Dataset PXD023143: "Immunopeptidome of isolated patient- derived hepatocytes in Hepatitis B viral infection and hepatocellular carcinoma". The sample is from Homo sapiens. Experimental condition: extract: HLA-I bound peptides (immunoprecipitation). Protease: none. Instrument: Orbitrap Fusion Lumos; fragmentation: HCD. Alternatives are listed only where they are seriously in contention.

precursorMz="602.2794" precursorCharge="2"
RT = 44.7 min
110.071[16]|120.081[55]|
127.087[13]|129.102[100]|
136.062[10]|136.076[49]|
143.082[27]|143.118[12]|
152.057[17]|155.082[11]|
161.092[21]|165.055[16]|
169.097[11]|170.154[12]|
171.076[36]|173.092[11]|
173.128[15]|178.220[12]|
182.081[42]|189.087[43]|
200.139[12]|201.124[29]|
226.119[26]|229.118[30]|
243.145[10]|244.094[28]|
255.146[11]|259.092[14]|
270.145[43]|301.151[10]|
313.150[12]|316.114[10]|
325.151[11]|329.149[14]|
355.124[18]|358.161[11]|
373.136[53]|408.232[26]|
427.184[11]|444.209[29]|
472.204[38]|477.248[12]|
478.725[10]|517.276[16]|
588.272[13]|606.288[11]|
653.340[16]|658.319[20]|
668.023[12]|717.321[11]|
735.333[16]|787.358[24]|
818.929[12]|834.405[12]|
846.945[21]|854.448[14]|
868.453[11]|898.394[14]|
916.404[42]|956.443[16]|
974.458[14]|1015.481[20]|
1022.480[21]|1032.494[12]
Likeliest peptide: STVEESNKFY (confident, 99%)
Calculated monoisotopic mass: 1202.5455 Da | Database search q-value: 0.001 | Source protein: Methylmalonyl-CoA mutase, mitochondrial (MMUT, P22033) | Location: 114-123 | Protein's organism: Homo sapiens | Observed mass: 1202.544 Da | Residues whose order the peaks leave open: S1-T2, S6-K8
Fragment ions: {"F immonium": 120.081, "Y immonium": 136.076, "b3-H2O": 270.145, "b2": 189.087, "y1": 182.081, "y7": 916.404, "b2-H2O": 171.076, "y6": 787.358, "a2": 161.092, "b9": 1022.480, "y5": 658.319, "y8": 1015.481, "y2": 329.149, "y7-H2O": 898.394, "int(SNKF)": 477.248, "int(VEE)": 358.161}